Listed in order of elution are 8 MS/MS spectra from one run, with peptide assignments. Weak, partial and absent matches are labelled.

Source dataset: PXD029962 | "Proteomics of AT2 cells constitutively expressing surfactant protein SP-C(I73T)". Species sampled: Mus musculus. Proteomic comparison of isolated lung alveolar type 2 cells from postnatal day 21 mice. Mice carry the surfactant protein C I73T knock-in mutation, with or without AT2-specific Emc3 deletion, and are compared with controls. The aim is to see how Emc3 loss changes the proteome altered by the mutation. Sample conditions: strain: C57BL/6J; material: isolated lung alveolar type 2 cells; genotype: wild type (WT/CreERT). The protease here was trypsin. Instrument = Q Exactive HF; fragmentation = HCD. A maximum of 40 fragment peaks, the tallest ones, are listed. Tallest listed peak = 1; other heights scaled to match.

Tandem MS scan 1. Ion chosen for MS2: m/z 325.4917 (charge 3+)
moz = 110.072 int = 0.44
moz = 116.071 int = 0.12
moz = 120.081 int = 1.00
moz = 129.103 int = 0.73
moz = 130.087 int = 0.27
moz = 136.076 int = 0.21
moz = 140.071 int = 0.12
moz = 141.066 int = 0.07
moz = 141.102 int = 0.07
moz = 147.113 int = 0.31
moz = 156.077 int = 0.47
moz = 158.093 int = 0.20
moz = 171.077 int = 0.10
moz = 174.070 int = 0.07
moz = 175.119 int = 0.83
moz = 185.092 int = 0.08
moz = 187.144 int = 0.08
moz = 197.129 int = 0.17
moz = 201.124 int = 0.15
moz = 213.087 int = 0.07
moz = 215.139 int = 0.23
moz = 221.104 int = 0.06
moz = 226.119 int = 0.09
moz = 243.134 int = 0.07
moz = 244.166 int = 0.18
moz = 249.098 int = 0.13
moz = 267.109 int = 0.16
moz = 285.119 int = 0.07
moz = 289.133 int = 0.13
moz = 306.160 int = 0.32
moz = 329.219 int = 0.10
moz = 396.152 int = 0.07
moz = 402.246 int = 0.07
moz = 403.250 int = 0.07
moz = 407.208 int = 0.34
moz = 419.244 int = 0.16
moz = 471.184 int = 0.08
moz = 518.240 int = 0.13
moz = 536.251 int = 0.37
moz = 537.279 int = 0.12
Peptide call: FKDLGEEH
Est. probability: 0.70
Alternative assignments: other, 0.30
Identified fragments:
moz = 110.072 int = 0.44 ann = Imm-H
moz = 116.071 int = 0.12 ann = unknown
moz = 120.081 int = 1.00 ann = Imm-F
moz = 129.103 int = 0.73 ann = unknown
moz = 130.087 int = 0.27 ann = unknown
moz = 136.076 int = 0.21 ann = unknown
moz = 140.071 int = 0.12 ann = unknown
moz = 141.066 int = 0.07 ann = unknown
moz = 141.102 int = 0.07 ann = unknown
moz = 147.113 int = 0.31 ann = unknown
moz = 156.077 int = 0.47 ann = y1
moz = 158.093 int = 0.20 ann = unknown
moz = 171.077 int = 0.10 ann = unknown
moz = 174.070 int = 0.07 ann = unknown
moz = 175.119 int = 0.83 ann = unknown
moz = 185.092 int = 0.08 ann = unknown
moz = 187.144 int = 0.08 ann = unknown
moz = 197.129 int = 0.17 ann = unknown
moz = 201.124 int = 0.15 ann = unknown
moz = 213.087 int = 0.07 ann = unknown
moz = 215.139 int = 0.23 ann = unknown
moz = 221.104 int = 0.06 ann = unknown
moz = 226.119 int = 0.09 ann = unknown
moz = 243.134 int = 0.07 ann = unknown
moz = 244.166 int = 0.18 ann = unknown
moz = 249.098 int = 0.13 ann = unknown
moz = 267.109 int = 0.16 ann = y2-18
moz = 285.119 int = 0.07 ann = y2
moz = 289.133 int = 0.13 ann = unknown
moz = 306.160 int = 0.32 ann = unknown
moz = 329.219 int = 0.10 ann = unknown
moz = 396.152 int = 0.07 ann = y3-18
moz = 402.246 int = 0.07 ann = unknown
moz = 403.250 int = 0.07 ann = unknown
moz = 407.208 int = 0.34 ann = unknown
moz = 419.244 int = 0.16 ann = unknown
moz = 471.184 int = 0.08 ann = y4
moz = 518.240 int = 0.13 ann = unknown
moz = 536.251 int = 0.37 ann = unknown
moz = 537.279 int = 0.12 ann = unknown

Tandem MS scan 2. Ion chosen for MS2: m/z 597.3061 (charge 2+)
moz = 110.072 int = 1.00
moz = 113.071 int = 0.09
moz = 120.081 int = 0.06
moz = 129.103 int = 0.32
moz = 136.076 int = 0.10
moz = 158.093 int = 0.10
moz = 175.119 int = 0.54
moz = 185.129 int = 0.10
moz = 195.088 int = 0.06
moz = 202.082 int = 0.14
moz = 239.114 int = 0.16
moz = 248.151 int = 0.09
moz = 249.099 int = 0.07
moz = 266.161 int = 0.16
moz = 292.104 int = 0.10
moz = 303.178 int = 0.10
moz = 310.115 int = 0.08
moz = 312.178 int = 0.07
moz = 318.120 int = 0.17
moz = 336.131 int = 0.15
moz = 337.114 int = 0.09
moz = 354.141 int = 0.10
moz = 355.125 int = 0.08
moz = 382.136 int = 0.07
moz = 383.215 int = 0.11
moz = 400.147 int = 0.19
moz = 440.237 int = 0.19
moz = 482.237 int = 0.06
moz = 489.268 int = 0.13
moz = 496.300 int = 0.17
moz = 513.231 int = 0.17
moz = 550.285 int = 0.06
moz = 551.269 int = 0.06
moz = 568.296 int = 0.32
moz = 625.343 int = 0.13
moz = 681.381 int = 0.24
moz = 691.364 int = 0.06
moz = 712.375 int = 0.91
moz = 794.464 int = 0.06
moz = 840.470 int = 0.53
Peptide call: DTHKSEIAHR
Est. probability: 0.90
Identified fragments:
moz = 110.072 int = 1.00 ann = Imm-H
moz = 113.071 int = 0.09 ann = unknown
moz = 120.081 int = 0.06 ann = unknown
moz = 129.103 int = 0.32 ann = unknown
moz = 136.076 int = 0.10 ann = unknown
moz = 158.093 int = 0.10 ann = y1-17
moz = 175.119 int = 0.54 ann = y1
moz = 185.129 int = 0.10 ann = int. IA
moz = 195.088 int = 0.06 ann = unknown
moz = 202.082 int = 0.14 ann = unknown
moz = 239.114 int = 0.16 ann = int. TH
moz = 248.151 int = 0.09 ann = unknown
moz = 249.099 int = 0.07 ann = unknown
moz = 266.161 int = 0.16 ann = int. HK
moz = 292.104 int = 0.10 ann = unknown
moz = 303.178 int = 0.10 ann = unknown
moz = 310.115 int = 0.08 ann = unknown
moz = 312.178 int = 0.07 ann = y2
moz = 318.120 int = 0.17 ann = unknown
moz = 336.131 int = 0.15 ann = b3-18
moz = 337.114 int = 0.09 ann = unknown
moz = 354.141 int = 0.10 ann = b3
moz = 355.125 int = 0.08 ann = unknown
moz = 382.136 int = 0.07 ann = unknown
moz = 383.215 int = 0.11 ann = y3
moz = 400.147 int = 0.19 ann = unknown
moz = 440.237 int = 0.19 ann = unknown
moz = 482.237 int = 0.06 ann = b4
moz = 489.268 int = 0.13 ann = y8^2
moz = 496.300 int = 0.17 ann = y4
moz = 513.231 int = 0.17 ann = unknown
moz = 550.285 int = 0.06 ann = unknown
moz = 551.269 int = 0.06 ann = unknown
moz = 568.296 int = 0.32 ann = unknown
moz = 625.343 int = 0.13 ann = y5
moz = 681.381 int = 0.24 ann = unknown
moz = 691.364 int = 0.06 ann = unknown
moz = 712.375 int = 0.91 ann = y6
moz = 794.464 int = 0.06 ann = unknown
moz = 840.470 int = 0.53 ann = y7

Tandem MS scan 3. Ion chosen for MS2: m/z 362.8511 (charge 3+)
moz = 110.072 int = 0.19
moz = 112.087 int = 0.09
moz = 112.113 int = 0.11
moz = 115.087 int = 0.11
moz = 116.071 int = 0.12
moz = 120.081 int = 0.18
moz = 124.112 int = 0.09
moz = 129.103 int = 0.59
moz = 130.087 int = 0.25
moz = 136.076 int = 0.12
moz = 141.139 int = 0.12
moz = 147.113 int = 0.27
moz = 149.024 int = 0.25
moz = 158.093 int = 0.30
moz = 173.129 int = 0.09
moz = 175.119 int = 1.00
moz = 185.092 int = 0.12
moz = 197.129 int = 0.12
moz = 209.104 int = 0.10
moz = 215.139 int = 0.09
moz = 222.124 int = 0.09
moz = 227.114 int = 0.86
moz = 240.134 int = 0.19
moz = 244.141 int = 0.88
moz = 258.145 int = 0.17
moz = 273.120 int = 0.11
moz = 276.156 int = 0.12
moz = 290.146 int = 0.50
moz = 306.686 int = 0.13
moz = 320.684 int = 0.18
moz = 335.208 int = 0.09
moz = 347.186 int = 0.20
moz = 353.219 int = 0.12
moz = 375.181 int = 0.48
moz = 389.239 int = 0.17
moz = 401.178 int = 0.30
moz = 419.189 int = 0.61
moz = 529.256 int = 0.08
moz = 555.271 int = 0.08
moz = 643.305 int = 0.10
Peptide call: SRMPT(-h2o)LEDR
Est. probability: 0.85
Alternative assignments: other, 0.15
Identified fragments:
moz = 110.072 int = 0.19 ann = unknown
moz = 112.087 int = 0.09 ann = Imm-R-17
moz = 112.113 int = 0.11 ann = unknown
moz = 115.087 int = 0.11 ann = unknown
moz = 116.071 int = 0.12 ann = unknown
moz = 120.081 int = 0.18 ann = unknown
moz = 124.112 int = 0.09 ann = unknown
moz = 129.103 int = 0.59 ann = unknown
moz = 130.087 int = 0.25 ann = unknown
moz = 136.076 int = 0.12 ann = unknown
moz = 141.139 int = 0.12 ann = unknown
moz = 147.113 int = 0.27 ann = unknown
moz = 149.024 int = 0.25 ann = unknown
moz = 158.093 int = 0.30 ann = y1-17
moz = 173.129 int = 0.09 ann = unknown
moz = 175.119 int = 1.00 ann = y1
moz = 185.092 int = 0.12 ann = unknown
moz = 197.129 int = 0.12 ann = int. T(-h2o)L
moz = 209.104 int = 0.10 ann = unknown
moz = 215.139 int = 0.09 ann = unknown
moz = 222.124 int = 0.09 ann = unknown
moz = 227.114 int = 0.86 ann = b2-17
moz = 240.134 int = 0.19 ann = unknown
moz = 244.141 int = 0.88 ann = b2
moz = 258.145 int = 0.17 ann = unknown
moz = 273.120 int = 0.11 ann = y2-17
moz = 276.156 int = 0.12 ann = unknown
moz = 290.146 int = 0.50 ann = y2
moz = 306.686 int = 0.13 ann = unknown
moz = 320.684 int = 0.18 ann = unknown
moz = 335.208 int = 0.09 ann = unknown
moz = 347.186 int = 0.20 ann = a3
moz = 353.219 int = 0.12 ann = unknown
moz = 375.181 int = 0.48 ann = b3
moz = 389.239 int = 0.17 ann = unknown
moz = 401.178 int = 0.30 ann = y3-18
moz = 419.189 int = 0.61 ann = y3
moz = 529.256 int = 0.08 ann = unknown
moz = 555.271 int = 0.08 ann = b5
moz = 643.305 int = 0.10 ann = unknown

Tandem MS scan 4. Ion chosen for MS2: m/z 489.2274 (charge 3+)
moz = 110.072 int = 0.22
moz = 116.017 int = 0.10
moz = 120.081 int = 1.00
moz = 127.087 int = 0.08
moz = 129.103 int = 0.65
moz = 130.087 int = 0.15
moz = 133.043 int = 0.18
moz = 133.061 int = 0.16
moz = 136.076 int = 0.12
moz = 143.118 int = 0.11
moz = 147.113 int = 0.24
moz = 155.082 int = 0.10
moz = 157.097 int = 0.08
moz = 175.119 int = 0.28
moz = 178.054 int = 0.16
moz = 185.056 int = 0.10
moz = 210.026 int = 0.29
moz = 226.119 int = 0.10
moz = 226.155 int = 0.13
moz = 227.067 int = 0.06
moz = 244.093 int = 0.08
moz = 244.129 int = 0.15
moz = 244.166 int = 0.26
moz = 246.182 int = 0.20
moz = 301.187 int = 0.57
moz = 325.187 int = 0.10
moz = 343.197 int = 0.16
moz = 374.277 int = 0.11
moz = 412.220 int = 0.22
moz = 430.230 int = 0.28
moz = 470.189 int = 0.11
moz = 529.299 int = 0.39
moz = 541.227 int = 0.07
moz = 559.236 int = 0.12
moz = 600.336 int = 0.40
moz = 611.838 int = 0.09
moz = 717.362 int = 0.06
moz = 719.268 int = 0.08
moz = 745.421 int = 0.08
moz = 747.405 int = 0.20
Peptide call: DDKEAC(cam)FAVEGPK
Est. probability: 0.99
Identified fragments:
moz = 110.072 int = 0.22 ann = unknown
moz = 116.017 int = 0.10 ann = unknown
moz = 120.081 int = 1.00 ann = Imm-F
moz = 127.087 int = 0.08 ann = int. GP-28
moz = 129.103 int = 0.65 ann = y1-18
moz = 130.087 int = 0.15 ann = y1-17
moz = 133.043 int = 0.18 ann = Imm-C(cam)
moz = 133.061 int = 0.16 ann = unknown
moz = 136.076 int = 0.12 ann = unknown
moz = 143.118 int = 0.11 ann = unknown
moz = 147.113 int = 0.24 ann = y1
moz = 155.082 int = 0.10 ann = int. GP
moz = 157.097 int = 0.08 ann = unknown
moz = 175.119 int = 0.28 ann = unknown
moz = 178.054 int = 0.16 ann = unknown
moz = 185.056 int = 0.10 ann = unknown
moz = 210.026 int = 0.29 ann = unknown
moz = 226.119 int = 0.10 ann = unknown
moz = 226.155 int = 0.13 ann = y2-18
moz = 227.067 int = 0.06 ann = unknown
moz = 244.093 int = 0.08 ann = unknown
moz = 244.129 int = 0.15 ann = int. DK
moz = 244.166 int = 0.26 ann = y2
moz = 246.182 int = 0.20 ann = unknown
moz = 301.187 int = 0.57 ann = y3
moz = 325.187 int = 0.10 ann = unknown
moz = 343.197 int = 0.16 ann = unknown
moz = 374.277 int = 0.11 ann = unknown
moz = 412.220 int = 0.22 ann = y4-18
moz = 430.230 int = 0.28 ann = y4
moz = 470.189 int = 0.11 ann = b4-18
moz = 529.299 int = 0.39 ann = y5
moz = 541.227 int = 0.07 ann = b5-18
moz = 559.236 int = 0.12 ann = b5
moz = 600.336 int = 0.40 ann = y6
moz = 611.838 int = 0.09 ann = unknown
moz = 717.362 int = 0.06 ann = unknown
moz = 719.268 int = 0.08 ann = b6
moz = 745.421 int = 0.08 ann = unknown
moz = 747.405 int = 0.20 ann = y7

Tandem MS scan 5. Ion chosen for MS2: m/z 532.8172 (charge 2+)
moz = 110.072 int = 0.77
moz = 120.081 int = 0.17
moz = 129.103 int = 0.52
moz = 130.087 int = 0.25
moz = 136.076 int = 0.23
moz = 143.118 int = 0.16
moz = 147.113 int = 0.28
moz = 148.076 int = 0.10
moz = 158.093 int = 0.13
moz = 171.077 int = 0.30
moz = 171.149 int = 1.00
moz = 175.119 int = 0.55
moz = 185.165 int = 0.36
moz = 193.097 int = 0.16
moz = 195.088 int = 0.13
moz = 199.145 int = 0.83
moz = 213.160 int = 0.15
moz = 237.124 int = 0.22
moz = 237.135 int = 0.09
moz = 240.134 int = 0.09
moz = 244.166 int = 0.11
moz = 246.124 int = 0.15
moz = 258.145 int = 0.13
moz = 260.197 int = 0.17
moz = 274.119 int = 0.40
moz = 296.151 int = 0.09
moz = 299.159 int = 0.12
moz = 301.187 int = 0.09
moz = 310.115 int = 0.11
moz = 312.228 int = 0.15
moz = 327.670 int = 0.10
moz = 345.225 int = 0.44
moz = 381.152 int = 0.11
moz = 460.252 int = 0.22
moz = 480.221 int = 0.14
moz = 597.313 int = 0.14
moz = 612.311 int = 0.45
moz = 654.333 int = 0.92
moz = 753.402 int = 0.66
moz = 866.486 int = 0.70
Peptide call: VVLVGHDAVR
Est. probability: 0.99
Identified fragments:
moz = 110.072 int = 0.77 ann = Imm-H
moz = 120.081 int = 0.17 ann = unknown
moz = 129.103 int = 0.52 ann = unknown
moz = 130.087 int = 0.25 ann = unknown
moz = 136.076 int = 0.23 ann = unknown
moz = 143.118 int = 0.16 ann = unknown
moz = 147.113 int = 0.28 ann = unknown
moz = 148.076 int = 0.10 ann = unknown
moz = 158.093 int = 0.13 ann = y1-17
moz = 171.077 int = 0.30 ann = unknown
moz = 171.149 int = 1.00 ann = a2
moz = 175.119 int = 0.55 ann = y1
moz = 185.165 int = 0.36 ann = int. VL-28
moz = 193.097 int = 0.16 ann = unknown
moz = 195.088 int = 0.13 ann = int. GH
moz = 199.145 int = 0.83 ann = b2
moz = 213.160 int = 0.15 ann = int. VL
moz = 237.124 int = 0.22 ann = unknown
moz = 237.135 int = 0.09 ann = unknown
moz = 240.134 int = 0.09 ann = unknown
moz = 244.166 int = 0.11 ann = unknown
moz = 246.124 int = 0.15 ann = unknown
moz = 258.145 int = 0.13 ann = unknown
moz = 260.197 int = 0.17 ann = unknown
moz = 274.119 int = 0.40 ann = unknown
moz = 296.151 int = 0.09 ann = unknown
moz = 299.159 int = 0.12 ann = y5^2
moz = 301.187 int = 0.09 ann = unknown
moz = 310.115 int = 0.11 ann = int. GHD
moz = 312.228 int = 0.15 ann = b3
moz = 327.670 int = 0.10 ann = y6^2
moz = 345.225 int = 0.44 ann = y3
moz = 381.152 int = 0.11 ann = int. GHDA
moz = 460.252 int = 0.22 ann = y4
moz = 480.221 int = 0.14 ann = unknown
moz = 597.313 int = 0.14 ann = y5
moz = 612.311 int = 0.45 ann = unknown
moz = 654.333 int = 0.92 ann = y6
moz = 753.402 int = 0.66 ann = y7
moz = 866.486 int = 0.70 ann = y8

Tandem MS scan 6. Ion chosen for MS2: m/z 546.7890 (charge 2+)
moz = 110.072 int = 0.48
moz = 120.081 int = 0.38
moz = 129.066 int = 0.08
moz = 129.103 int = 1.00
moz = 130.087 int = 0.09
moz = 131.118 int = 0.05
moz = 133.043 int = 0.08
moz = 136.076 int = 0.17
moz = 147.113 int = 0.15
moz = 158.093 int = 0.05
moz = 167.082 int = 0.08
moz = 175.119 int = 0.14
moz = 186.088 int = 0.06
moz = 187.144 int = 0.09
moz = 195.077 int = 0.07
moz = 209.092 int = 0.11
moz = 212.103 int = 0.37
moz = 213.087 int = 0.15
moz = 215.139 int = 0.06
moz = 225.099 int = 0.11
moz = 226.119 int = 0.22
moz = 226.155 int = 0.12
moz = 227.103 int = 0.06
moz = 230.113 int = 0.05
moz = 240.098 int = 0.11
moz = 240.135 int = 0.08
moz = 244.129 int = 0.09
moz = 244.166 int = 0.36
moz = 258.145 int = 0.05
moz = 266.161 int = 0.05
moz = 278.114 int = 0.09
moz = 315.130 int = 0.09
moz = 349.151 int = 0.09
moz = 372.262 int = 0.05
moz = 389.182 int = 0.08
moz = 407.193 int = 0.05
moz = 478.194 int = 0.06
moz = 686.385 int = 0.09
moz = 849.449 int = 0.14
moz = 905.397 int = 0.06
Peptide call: DKYNAEKPK
Est. probability: 0.99
Identified fragments:
moz = 110.072 int = 0.48 ann = unknown
moz = 120.081 int = 0.38 ann = unknown
moz = 129.066 int = 0.08 ann = unknown
moz = 129.103 int = 1.00 ann = y1-18
moz = 130.087 int = 0.09 ann = y1-17
moz = 131.118 int = 0.05 ann = unknown
moz = 133.043 int = 0.08 ann = unknown
moz = 136.076 int = 0.17 ann = Imm-Y
moz = 147.113 int = 0.15 ann = y1
moz = 158.093 int = 0.05 ann = unknown
moz = 167.082 int = 0.08 ann = unknown
moz = 175.119 int = 0.14 ann = unknown
moz = 186.088 int = 0.06 ann = unknown
moz = 187.144 int = 0.09 ann = unknown
moz = 195.077 int = 0.07 ann = unknown
moz = 209.092 int = 0.11 ann = unknown
moz = 212.103 int = 0.37 ann = unknown
moz = 213.087 int = 0.15 ann = unknown
moz = 215.139 int = 0.06 ann = unknown
moz = 225.099 int = 0.11 ann = unknown
moz = 226.119 int = 0.22 ann = b2-18
moz = 226.155 int = 0.12 ann = y2-18
moz = 227.103 int = 0.06 ann = b2-17
moz = 230.113 int = 0.05 ann = unknown
moz = 240.098 int = 0.11 ann = unknown
moz = 240.135 int = 0.08 ann = unknown
moz = 244.129 int = 0.09 ann = b2
moz = 244.166 int = 0.36 ann = y2
moz = 258.145 int = 0.05 ann = unknown
moz = 266.161 int = 0.05 ann = unknown
moz = 278.114 int = 0.09 ann = unknown
moz = 315.130 int = 0.09 ann = int. NAE
moz = 349.151 int = 0.09 ann = int. YNA
moz = 372.262 int = 0.05 ann = y3
moz = 389.182 int = 0.08 ann = b3-18
moz = 407.193 int = 0.05 ann = b3
moz = 478.194 int = 0.06 ann = int. YNAE
moz = 686.385 int = 0.09 ann = y6
moz = 849.449 int = 0.14 ann = y7
moz = 905.397 int = 0.06 ann = unknown

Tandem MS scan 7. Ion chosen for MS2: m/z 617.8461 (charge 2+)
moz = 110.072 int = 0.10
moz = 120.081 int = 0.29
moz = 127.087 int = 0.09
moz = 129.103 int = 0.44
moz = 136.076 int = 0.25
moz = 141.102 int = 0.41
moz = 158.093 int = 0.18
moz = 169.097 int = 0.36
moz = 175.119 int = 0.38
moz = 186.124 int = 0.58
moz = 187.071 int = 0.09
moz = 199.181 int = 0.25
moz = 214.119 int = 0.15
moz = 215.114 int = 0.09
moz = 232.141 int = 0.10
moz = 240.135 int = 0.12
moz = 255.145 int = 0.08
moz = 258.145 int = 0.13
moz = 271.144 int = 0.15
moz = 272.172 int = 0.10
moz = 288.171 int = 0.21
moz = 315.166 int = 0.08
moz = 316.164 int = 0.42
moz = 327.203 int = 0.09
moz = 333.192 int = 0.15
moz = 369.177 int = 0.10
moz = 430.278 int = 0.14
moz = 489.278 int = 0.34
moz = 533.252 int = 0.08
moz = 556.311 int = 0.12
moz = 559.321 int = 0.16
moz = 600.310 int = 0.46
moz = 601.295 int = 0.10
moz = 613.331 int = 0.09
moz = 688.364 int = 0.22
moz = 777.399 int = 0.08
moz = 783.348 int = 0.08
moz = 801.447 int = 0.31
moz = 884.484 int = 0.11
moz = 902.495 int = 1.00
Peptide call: FK(cam)TIEEVVGR
Est. probability: 0.60
Alternative assignments: (cam)-FKTIEEVVGR, 0.10; other, 0.30
The peaks do not settle the modification site.
Identified fragments (best match):
moz = 110.072 int = 0.10 ann = unknown
moz = 120.081 int = 0.29 ann = Imm-F
moz = 127.087 int = 0.09 ann = unknown
moz = 129.103 int = 0.44 ann = unknown
moz = 136.076 int = 0.25 ann = unknown
moz = 141.102 int = 0.41 ann = unknown
moz = 158.093 int = 0.18 ann = y1-17
moz = 169.097 int = 0.36 ann = unknown
moz = 175.119 int = 0.38 ann = y1
moz = 186.124 int = 0.58 ann = unknown
moz = 187.071 int = 0.09 ann = unknown
moz = 199.181 int = 0.25 ann = unknown
moz = 214.119 int = 0.15 ann = unknown
moz = 215.114 int = 0.09 ann = y2-17
moz = 232.141 int = 0.10 ann = y2
moz = 240.135 int = 0.12 ann = unknown
moz = 255.145 int = 0.08 ann = unknown
moz = 258.145 int = 0.13 ann = unknown
moz = 271.144 int = 0.15 ann = unknown
moz = 272.172 int = 0.10 ann = unknown
moz = 288.171 int = 0.21 ann = unknown
moz = 315.166 int = 0.08 ann = unknown
moz = 316.164 int = 0.42 ann = b2-17
moz = 327.203 int = 0.09 ann = unknown
moz = 333.192 int = 0.15 ann = b2
moz = 369.177 int = 0.10 ann = unknown
moz = 430.278 int = 0.14 ann = y4
moz = 489.278 int = 0.34 ann = unknown
moz = 533.252 int = 0.08 ann = unknown
moz = 556.311 int = 0.12 ann = unknown
moz = 559.321 int = 0.16 ann = y5
moz = 600.310 int = 0.46 ann = unknown
moz = 601.295 int = 0.10 ann = unknown
moz = 613.331 int = 0.09 ann = unknown
moz = 688.364 int = 0.22 ann = y6
moz = 777.399 int = 0.08 ann = unknown
moz = 783.348 int = 0.08 ann = unknown
moz = 801.447 int = 0.31 ann = y7
moz = 884.484 int = 0.11 ann = y8-18
moz = 902.495 int = 1.00 ann = y8

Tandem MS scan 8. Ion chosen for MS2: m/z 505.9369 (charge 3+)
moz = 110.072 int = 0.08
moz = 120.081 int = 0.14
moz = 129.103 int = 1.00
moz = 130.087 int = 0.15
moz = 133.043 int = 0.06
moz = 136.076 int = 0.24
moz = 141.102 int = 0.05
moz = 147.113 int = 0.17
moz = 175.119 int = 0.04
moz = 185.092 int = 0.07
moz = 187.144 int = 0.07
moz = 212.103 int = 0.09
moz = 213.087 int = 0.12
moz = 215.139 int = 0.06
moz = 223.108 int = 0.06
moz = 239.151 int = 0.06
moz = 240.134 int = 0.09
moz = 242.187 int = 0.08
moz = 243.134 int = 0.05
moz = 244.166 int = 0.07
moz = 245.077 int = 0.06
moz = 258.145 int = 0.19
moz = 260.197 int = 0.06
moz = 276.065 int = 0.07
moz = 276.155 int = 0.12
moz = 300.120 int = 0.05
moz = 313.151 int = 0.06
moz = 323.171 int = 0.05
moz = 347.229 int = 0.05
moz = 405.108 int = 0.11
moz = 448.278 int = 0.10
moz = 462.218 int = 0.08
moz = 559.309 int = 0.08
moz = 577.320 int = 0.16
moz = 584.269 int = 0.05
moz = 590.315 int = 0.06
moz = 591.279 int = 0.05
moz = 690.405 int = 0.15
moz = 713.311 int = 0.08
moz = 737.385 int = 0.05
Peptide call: QKT(-h2o)EDELLETSLK
Est. probability: 0.65
Alternative assignments: QKTED(-h2o)ELLETSLK, 0.10; QKTE(-h2o)DELLETSLK, 0.05; QKTEDE(-h2o)LLETSLK, 0.05
The peaks do not settle the modification site.
Identified fragments (best match):
moz = 110.072 int = 0.08 ann = unknown
moz = 120.081 int = 0.14 ann = b2-18^2
moz = 129.103 int = 1.00 ann = y1-18
moz = 130.087 int = 0.15 ann = y1-17
moz = 133.043 int = 0.06 ann = unknown
moz = 136.076 int = 0.24 ann = unknown
moz = 141.102 int = 0.05 ann = unknown
moz = 147.113 int = 0.17 ann = y1
moz = 175.119 int = 0.04 ann = unknown
moz = 185.092 int = 0.07 ann = unknown
moz = 187.144 int = 0.07 ann = unknown
moz = 212.103 int = 0.09 ann = unknown
moz = 213.087 int = 0.12 ann = unknown
moz = 215.139 int = 0.06 ann = unknown
moz = 223.108 int = 0.06 ann = unknown
moz = 239.151 int = 0.06 ann = b2-18
moz = 240.134 int = 0.09 ann = b2-17
moz = 242.187 int = 0.08 ann = y2-18
moz = 243.134 int = 0.05 ann = unknown
moz = 244.166 int = 0.07 ann = unknown
moz = 245.077 int = 0.06 ann = unknown
moz = 258.145 int = 0.19 ann = unknown
moz = 260.197 int = 0.06 ann = y2
moz = 276.065 int = 0.07 ann = unknown
moz = 276.155 int = 0.12 ann = unknown
moz = 300.120 int = 0.05 ann = unknown
moz = 313.151 int = 0.06 ann = unknown
moz = 323.171 int = 0.05 ann = b3-17
moz = 347.229 int = 0.05 ann = y3
moz = 405.108 int = 0.11 ann = unknown
moz = 448.278 int = 0.10 ann = y4
moz = 462.218 int = 0.08 ann = unknown
moz = 559.309 int = 0.08 ann = y5-18
moz = 577.320 int = 0.16 ann = y5
moz = 584.269 int = 0.05 ann = b5
moz = 590.315 int = 0.06 ann = unknown
moz = 591.279 int = 0.05 ann = unknown
moz = 690.405 int = 0.15 ann = y6
moz = 713.311 int = 0.08 ann = b6
moz = 737.385 int = 0.05 ann = unknown